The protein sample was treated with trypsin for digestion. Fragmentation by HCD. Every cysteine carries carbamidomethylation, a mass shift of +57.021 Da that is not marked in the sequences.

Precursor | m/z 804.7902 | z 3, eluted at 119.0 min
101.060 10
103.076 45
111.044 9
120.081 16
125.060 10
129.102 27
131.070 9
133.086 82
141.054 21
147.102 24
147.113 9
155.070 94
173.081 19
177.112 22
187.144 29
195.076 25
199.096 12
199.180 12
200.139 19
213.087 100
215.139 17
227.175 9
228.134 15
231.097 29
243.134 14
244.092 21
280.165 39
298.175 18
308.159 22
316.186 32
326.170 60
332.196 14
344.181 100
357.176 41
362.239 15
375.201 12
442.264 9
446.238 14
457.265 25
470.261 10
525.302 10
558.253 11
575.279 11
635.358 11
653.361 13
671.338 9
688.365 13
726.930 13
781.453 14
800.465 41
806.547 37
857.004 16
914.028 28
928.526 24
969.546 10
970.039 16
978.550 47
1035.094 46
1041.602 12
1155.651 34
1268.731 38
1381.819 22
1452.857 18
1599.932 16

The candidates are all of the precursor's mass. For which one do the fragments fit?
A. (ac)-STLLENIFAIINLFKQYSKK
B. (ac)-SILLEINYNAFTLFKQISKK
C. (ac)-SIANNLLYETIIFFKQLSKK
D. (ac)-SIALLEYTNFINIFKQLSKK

A, sequence (ac)-STLLENIFAIINLFKQYSKK.

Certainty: firm
Annotated peaks:
120.081: immonium F
129.102: y1-H2O
147.113: y1
187.144: internal TL-CO
199.180: internal LL-CO
200.139: internal NI-CO
213.087: b2-H2O
215.139: internal TL
227.175: internal LL
228.134: internal NI
231.097: b2
243.134: internal LE
244.092: internal EN
316.186: a3
326.170: b3-H2O
332.196: internal IFA
344.181: b3
357.176: internal LEN
362.239: y3
375.201: internal NIF
446.238: internal NIFA
457.265: b4
470.261: internal LLEN
525.302: y4
653.361: y5
726.930: y12^2
781.453: y6
800.465: y13^2
857.004: y14^2
914.028: y15^2
928.526: y7
969.546: y16-H2O^2
970.039: y16-NH3^2
978.550: y16^2
1035.094: y17^2
1041.602: y8
1155.651: y9
1268.731: y10
1381.819: y11
1452.857: y12
1599.932: y13